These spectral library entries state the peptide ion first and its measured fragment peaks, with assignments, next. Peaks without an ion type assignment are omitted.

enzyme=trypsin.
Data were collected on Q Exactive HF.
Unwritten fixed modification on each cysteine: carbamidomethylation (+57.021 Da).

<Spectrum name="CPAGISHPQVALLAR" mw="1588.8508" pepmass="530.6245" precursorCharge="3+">
<mz>110.071 133.043 175.119 226.118 329.126 434.273 543.359 631.367 642.426 666.889 770.481 867.543</mz>
<I>50 37 49 42 11 19 22 24 29 19 25 100</I>
<label>"immonium H" "a1+" "y1+" "int. PAG" "b3+" "y8++" "y5+" "y12++" "y6+" "y13++" "y7+" "y8+"</label>
</Spectrum>
Confidence: very strong

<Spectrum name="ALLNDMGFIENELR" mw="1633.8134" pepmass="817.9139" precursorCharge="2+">
<mz>120.081 157.134 158.093 175.119 185.128 199.181 227.175 228.134 230.077 288.203 298.213 343.161 361.116 510.259 527.282 531.289 660.331 773.416 920.482 960.477 977.504 1108.543 1223.571 1320.586 1337.615 1450.700</mz>
<I>18 62 6 29 66 5 6 19 16 28 10 34 6 6 5 27 35 39 25 5 100 55 34 9 45 13</I>
<label>"immonium F" "a2+" "y1-NH3+" "y1+" "b2+" "int. LL-CO" "int. LL" "int. LN" "int. ND" "y2+" "b3+" "int. LND" "int. NDM" "b5-NH3+" "b5+" "y4+" "y5+" "y6+" "y7+" "y8-NH3+" "y8+" "y9+" "y10+" "y11-NH3+" "y11+" "y12+"</label>
</Spectrum>
Confidence: very strong